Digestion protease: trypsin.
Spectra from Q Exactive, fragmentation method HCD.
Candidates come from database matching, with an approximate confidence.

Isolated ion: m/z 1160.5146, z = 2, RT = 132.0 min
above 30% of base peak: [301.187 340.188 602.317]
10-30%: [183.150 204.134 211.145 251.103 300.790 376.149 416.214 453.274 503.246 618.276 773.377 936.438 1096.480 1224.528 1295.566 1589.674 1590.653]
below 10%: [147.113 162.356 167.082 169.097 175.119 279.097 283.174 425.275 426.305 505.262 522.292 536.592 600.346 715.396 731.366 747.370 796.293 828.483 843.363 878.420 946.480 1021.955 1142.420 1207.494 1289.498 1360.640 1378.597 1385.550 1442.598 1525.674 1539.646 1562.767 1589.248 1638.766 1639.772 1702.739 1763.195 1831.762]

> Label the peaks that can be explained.
301.19 y3 | 340.19 internal PLE | 602.32 y6 | 1096.48 y10 | 1295.57 y12 | 503.25 y5 | 183.15 internal PL-28 | 211.15 internal PL | 773.38 y8 | 1589.67 y14 | 204.13 y2 | 376.15 b3 | 618.28 b5 | 1224.53 y11 | 416.21 y4 | 251.10 a2 | 936.44 y9 | 1702.74 y15 | 1442.60 y13 | 279.10 b2 | 731.37 b6 | 147.11 y1 | 1525.67 y14-64 | 1207.49 y11-17 | 747.37 internal PLELFM[+15.9949] | 1378.60 y13-64 | 878.42 b7 | 1639.77 y15-64 isotope | 1638.77 y15-64 | 283.17 y3-18 | 843.36 y15-17(2+)

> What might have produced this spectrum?
DYPLELFM[+15.9949]AQC[+57.0215]YGNVSDPGK
Confidence in the match: 0.99

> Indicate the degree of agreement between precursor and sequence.
Taking 1160.5167 as the calculated m/z, the error equals -1.8 ppm.

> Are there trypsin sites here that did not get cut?
The peptide contains none.